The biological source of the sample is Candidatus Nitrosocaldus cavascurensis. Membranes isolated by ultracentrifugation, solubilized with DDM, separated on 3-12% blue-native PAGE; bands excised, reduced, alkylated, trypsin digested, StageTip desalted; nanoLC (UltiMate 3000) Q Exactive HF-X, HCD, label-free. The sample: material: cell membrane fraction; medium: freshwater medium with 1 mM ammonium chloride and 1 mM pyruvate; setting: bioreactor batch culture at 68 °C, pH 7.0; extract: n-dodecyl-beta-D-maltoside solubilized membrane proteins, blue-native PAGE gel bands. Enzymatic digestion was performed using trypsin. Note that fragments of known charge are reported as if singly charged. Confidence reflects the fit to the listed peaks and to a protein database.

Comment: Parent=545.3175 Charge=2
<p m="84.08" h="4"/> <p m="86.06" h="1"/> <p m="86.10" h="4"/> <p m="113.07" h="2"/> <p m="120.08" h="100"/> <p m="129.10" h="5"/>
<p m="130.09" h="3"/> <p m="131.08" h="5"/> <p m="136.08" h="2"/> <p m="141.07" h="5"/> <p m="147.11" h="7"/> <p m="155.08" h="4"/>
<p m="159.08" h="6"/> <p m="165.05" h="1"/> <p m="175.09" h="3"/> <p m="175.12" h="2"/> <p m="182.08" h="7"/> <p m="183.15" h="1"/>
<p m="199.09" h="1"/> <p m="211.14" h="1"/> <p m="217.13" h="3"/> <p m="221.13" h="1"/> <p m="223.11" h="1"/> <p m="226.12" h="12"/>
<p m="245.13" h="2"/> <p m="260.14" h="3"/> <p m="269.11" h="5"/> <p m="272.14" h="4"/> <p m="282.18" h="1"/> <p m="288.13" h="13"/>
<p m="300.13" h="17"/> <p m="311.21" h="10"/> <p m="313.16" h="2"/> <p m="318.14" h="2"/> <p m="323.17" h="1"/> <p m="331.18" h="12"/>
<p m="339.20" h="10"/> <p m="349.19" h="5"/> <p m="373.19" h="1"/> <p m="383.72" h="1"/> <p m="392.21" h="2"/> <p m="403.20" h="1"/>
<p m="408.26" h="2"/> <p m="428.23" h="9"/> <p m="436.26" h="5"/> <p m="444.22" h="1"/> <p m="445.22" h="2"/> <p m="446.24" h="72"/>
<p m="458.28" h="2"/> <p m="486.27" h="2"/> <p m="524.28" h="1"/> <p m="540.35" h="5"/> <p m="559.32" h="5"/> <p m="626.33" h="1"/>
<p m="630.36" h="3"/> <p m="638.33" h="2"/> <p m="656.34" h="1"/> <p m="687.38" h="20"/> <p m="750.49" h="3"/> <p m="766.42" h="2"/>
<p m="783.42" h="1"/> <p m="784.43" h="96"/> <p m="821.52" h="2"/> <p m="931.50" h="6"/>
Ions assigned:
182.08 y1 +Y
269.11 y2 +S
540.35 b6
750.49 b8 +PI
821.52 b9 +A
282.18 b3-NH3
84.08 imm. K-NH3
86.10 imm. L/I
136.08 imm. Y
Ranking:
1. KLGAGIPIASY (prob. 65%)
2. something unlisted (prob. 35%)
Neutral mass: 1088.620 Da